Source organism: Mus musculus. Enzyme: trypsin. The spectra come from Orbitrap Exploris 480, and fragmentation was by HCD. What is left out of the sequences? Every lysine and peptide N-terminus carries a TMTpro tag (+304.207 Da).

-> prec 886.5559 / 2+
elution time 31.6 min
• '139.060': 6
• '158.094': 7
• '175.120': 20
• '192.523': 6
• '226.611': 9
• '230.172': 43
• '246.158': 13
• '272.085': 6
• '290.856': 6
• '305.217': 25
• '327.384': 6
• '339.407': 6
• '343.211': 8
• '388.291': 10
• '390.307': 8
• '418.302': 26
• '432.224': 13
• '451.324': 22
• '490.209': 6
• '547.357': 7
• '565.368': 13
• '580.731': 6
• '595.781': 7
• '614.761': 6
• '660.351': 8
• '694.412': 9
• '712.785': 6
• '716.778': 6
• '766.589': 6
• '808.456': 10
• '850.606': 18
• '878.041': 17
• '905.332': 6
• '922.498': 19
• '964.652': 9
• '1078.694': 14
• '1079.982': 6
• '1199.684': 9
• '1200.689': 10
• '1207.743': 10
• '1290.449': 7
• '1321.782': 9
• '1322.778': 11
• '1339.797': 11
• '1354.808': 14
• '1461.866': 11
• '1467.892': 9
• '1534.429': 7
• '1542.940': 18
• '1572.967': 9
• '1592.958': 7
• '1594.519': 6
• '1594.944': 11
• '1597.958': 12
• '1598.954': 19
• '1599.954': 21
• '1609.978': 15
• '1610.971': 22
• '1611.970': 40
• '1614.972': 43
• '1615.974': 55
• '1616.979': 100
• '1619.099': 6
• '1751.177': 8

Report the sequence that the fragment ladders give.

The neutral mass of the precursor (m/z 886.5559, 2+) is 1771.097 Da.

y series, read from the C-terminus, beginning at water plus a proton (19.018):
y1 451.324: +432.306 = K(+304.21)
y2 565.368: +114.044 = N
y3 694.412: +129.044 = E
y4 808.456: +114.044 = N
y5 922.498: +114.042 = N
y6 1354.808: +432.310 = K(+304.21)
Taking the last y ion from MH+ leaves 417.30 = L/I with the terminal +304.21

In the b series, reading runs from the N-terminus and begins at a proton (1.007):
b1 418.302: +417.295 = L/I with the terminal +304.21
b2 850.606: +432.304 = K(+304.21)
b3 964.652: +114.046 = N
b4 1078.694: +114.042 = N
b5 1207.743: +129.049 = E
b6 1321.782: +114.039 = N
The whole peptide (MH+ - H2O) lies 432.31 above the last b ion, matching K(+304.21)

Peptide matched to the spectrum: IKNNENK, computed mass 1771.077 Da. Caveat: nothing in these steps tells L from I.

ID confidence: 99%
Ions assigned: b1 at 418.302 | whole tag at 305.217 | y1 at 451.324 | y5 at 922.498 | b2 at 850.606 | prec-NH3++ at 878.041 | y6 at 1354.808 | b4 at 1078.694 | y2 at 565.368 | b6 13C at 1322.778 | y4 at 808.456 | b5 at 1207.743 | b3 at 964.652 | y3 at 694.412 | b6 at 1321.782 | a1 at 390.307 | y2-H2O at 547.357